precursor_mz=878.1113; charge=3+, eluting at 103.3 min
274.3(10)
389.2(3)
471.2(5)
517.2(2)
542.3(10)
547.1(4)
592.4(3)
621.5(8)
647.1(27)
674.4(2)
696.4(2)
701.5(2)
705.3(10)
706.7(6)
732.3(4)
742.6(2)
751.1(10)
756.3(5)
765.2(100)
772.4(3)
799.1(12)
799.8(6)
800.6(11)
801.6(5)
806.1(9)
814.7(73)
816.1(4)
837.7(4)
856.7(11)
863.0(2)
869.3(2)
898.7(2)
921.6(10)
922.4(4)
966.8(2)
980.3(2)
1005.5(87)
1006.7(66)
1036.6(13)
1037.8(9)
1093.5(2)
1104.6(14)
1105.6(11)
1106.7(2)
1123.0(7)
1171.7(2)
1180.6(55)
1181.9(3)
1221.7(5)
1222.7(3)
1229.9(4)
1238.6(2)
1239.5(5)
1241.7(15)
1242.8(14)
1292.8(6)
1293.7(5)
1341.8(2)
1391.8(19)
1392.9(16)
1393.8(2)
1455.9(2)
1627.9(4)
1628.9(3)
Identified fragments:
274.3  y2 +VR
389.2  y3 +D
674.4  y6 +AVD
1005.5  y9 +PAY
1104.6  y10 +V
1241.7  y11 +H
621.5  y11^2
706.7  y13^2 +AV
799.1  y15^2 +GQ
856.7  y16^2 +D
542.3  b4
705.3  b5 +Y
921.6  b7 +TD
1036.6  b8 +D
1093.5  b9 +G
1221.7  b10 +Q
1292.8  b11 +A
647.1  b11^2
1391.8  b12 +V
696.4  b12^2
765.2  b13^2 +H
1627.9  b14 +V
814.7  b14^2
863.0  b15^2 +P
898.7  b16^2 +A
980.3  b17^2 +Y
1229.9  b22^2
922.4  b7+i
1006.7  y9+i
1105.6  y10+i
1222.7  b10+i
1242.8  y11+i
1293.7  b11+i
1392.9  b12+i
1628.9  b14+i
Peptide call: (tmt)-GALAYTDDGQAVHVPAYAVDDVR, probability 0.99
Mods: a TMT 6/10/11-plex tag on the N-terminus; Formula: C113[13C]4H179N30[15N]O38

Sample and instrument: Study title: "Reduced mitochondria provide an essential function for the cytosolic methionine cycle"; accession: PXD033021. Material from Paratrimastix pyriformis was analysed. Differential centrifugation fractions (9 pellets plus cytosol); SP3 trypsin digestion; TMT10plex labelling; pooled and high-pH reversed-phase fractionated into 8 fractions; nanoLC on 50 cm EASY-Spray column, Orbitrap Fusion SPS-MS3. Conditions of this sample: material: cells; tmt channels: differential centrifugation subcellular fractions (LOPIT). Proteolysis: trypsin. Tandem mass spectra were obtained on Orbitrap Fusion by means of CID fragmentation. Fragment tolerance: 0.5 m/z.